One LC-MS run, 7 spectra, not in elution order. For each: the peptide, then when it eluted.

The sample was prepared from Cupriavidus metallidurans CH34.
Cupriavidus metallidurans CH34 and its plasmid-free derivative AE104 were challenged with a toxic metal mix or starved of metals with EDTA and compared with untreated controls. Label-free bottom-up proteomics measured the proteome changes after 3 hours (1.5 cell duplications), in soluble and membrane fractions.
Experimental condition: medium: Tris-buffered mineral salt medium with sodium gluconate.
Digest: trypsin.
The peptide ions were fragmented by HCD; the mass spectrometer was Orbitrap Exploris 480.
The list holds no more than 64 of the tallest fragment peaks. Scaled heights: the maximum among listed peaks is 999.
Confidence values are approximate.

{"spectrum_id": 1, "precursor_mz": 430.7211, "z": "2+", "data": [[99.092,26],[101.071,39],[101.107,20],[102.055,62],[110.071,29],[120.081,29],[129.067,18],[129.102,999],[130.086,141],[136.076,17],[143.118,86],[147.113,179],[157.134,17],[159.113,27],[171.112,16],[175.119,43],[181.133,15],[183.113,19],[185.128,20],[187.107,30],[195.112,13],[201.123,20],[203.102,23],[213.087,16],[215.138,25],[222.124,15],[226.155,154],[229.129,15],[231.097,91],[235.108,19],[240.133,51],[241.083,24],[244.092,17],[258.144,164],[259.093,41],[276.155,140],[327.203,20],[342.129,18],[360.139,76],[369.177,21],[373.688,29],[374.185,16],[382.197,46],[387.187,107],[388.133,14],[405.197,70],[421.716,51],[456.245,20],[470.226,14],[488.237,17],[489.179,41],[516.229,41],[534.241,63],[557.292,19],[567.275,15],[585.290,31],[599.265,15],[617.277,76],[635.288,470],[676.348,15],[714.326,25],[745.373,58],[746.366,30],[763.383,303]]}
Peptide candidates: {"PKTEEEK": "firm"}
Assignments:
101.107	K immonium
102.055	E immonium
129.102	y1-H2O+
130.086	y1-NH3+
147.113	y1+
203.102	internal-TE-CO
213.087	internal-TE-H2O
226.155	b2+
231.097	internal-TE
241.083	internal-EE-H2O
258.144	y2-H2O+
259.093	internal-EE
276.155	y2+
327.203	b3+
342.129	internal-TEE-H2O
360.139	internal-TEE
382.197	y6++
387.187	y3-H2O+
388.133	internal-EEE
405.197	y3+
421.716	precursor-H2O++
456.245	b4+
488.237	internal-KTEE
489.179	internal-TEEE
516.229	y4-H2O+
534.241	y4+
557.292	a5+
567.275	b5-H2O+
585.290	b5+
617.277	y5-H2O+
635.288	y5+
714.326	b6+
745.373	y6-H2O+
763.383	y6+
Recorded at 51.9 min

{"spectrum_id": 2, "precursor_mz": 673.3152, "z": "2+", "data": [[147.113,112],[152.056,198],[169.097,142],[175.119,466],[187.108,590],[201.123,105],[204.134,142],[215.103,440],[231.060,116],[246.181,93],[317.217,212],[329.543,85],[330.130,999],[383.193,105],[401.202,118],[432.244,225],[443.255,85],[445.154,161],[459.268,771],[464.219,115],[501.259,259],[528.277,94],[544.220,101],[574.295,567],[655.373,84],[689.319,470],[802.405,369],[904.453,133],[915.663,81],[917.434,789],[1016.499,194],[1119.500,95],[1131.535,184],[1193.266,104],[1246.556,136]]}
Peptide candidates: {"VDDVDIDN[Deamidated]GQVR": "firm"}
Assignments:
175.119	y1+
187.108	a2+
215.103	b2+
231.060	internal-DD
330.130	b3+
445.154	internal-DDVD
459.268	y4+
544.220	b5+
574.295	y5+
689.319	y6+
802.405	y7+
917.434	y8+
1016.499	y9+
1131.535	y10+
1246.556	y11+
Recorded at 40.1 min

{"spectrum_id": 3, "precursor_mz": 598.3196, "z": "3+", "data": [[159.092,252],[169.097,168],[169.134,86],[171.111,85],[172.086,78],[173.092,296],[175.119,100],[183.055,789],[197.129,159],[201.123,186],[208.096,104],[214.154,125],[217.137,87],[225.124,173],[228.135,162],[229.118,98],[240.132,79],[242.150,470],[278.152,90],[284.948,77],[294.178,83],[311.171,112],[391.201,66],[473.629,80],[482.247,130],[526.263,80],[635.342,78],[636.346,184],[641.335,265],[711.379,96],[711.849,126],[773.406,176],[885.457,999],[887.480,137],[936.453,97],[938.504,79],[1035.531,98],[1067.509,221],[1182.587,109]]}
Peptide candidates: {"LQLQQFVYHSGTLMK": "firm"}
Assignments:
214.154	a2+
225.124	b2-NH3+
242.150	b2+
278.152	y2+
636.346	y6+
773.406	y7+
936.453	y8+
1035.531	y9+
1182.587	y10+
Recorded at 99.0 min

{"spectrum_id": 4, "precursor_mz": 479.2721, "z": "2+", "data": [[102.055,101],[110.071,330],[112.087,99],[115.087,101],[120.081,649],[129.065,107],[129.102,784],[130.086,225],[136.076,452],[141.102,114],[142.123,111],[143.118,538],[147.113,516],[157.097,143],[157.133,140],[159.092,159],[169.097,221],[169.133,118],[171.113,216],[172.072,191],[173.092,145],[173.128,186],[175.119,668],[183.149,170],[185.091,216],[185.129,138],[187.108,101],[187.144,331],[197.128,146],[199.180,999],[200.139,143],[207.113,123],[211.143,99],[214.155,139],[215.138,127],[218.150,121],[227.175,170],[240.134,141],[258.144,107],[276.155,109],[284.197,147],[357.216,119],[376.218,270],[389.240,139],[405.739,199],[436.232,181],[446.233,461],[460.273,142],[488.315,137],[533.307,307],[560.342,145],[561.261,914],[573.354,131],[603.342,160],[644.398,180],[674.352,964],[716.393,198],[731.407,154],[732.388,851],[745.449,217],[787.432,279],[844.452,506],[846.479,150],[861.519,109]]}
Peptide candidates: {"LGIIDAAER": "firm"}
Assignments:
102.055	E immonium
112.087	R-NH3 immonium
143.118	a2+
171.113	b2+
175.119	y1+
284.197	b3+
446.233	y4+
561.261	y5+
674.352	y6+
787.432	y7+
844.452	y8+
Recorded at 57.6 min

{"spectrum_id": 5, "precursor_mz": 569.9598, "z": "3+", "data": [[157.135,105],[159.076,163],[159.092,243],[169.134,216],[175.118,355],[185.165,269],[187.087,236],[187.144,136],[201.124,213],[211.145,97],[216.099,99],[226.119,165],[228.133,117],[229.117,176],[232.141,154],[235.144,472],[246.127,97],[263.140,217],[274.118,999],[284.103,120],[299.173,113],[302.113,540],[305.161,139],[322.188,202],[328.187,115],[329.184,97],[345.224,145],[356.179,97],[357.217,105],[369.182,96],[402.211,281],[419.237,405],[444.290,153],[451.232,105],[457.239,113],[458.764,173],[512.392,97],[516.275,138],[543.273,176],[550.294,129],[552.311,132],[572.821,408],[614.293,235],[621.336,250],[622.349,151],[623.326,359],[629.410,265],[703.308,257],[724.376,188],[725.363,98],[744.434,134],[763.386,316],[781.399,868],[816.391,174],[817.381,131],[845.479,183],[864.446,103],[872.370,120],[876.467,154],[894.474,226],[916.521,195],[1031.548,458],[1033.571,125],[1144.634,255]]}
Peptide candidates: {"DWYVIDATDK[Carbamidomethyl]VLGR": "good"}
Assignments:
159.092	W immonium
175.118	y1+
232.141	y2+
274.118	a2+
284.103	b2-H2O+
302.113	b2+
328.187	internal-VID
345.224	y3+
444.290	y4+
458.764	y8++
516.275	y9++
572.821	y10++
622.349	y11++
629.410	y5+
744.434	y6+
845.479	y7+
916.521	y8+
1031.548	y9+
1144.634	y10+
Recorded at 118.4 min

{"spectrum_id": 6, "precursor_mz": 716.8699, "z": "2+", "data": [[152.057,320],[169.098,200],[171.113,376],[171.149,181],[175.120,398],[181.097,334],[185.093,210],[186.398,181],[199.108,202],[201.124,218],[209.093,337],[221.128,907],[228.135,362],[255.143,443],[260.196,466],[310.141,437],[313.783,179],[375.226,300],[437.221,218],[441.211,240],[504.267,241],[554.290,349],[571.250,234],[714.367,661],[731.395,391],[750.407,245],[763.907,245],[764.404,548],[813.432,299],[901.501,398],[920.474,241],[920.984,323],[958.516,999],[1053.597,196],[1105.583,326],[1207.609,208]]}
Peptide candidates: {"EPTFGGINLEDIK": "firm"}
Assignments:
171.113	internal-GI
199.108	a2+
209.093	b2-H2O+
228.135	internal-IN
260.196	y2+
310.141	b3-H2O+
375.226	y3+
504.267	y4+
571.250	b6-H2O+
714.367	y6-NH3+
731.395	y6+
901.501	y8+
958.516	y9+
1105.583	y10+
Recorded at 162.9 min

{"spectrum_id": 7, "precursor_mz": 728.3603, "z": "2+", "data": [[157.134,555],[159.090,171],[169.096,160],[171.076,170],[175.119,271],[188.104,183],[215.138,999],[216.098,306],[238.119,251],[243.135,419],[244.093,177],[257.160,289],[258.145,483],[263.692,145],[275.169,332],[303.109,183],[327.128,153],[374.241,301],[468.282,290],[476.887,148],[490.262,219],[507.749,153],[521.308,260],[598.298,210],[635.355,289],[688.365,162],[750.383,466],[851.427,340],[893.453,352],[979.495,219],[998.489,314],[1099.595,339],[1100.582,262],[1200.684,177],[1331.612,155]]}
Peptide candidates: {"LENTFTN[Deamidated]NFVQK": "good", "LENTFTNN[Deamidated]FVQK": "speculative"}
Too few site-determining ions to place the modification firmly.
Assignments for the leading candidate:
188.104	internal-NT-CO
215.138	a2+
216.098	internal-NT
243.135	b2+
244.093	internal-EN
257.160	y2-H2O+
258.145	y2-NH3+
275.169	y2+
374.241	y3+
521.308	y4+
598.298	y10-H2O++
635.355	y5+
750.383	y6+
851.427	y7+
998.489	y8+
Recorded at 65.0 min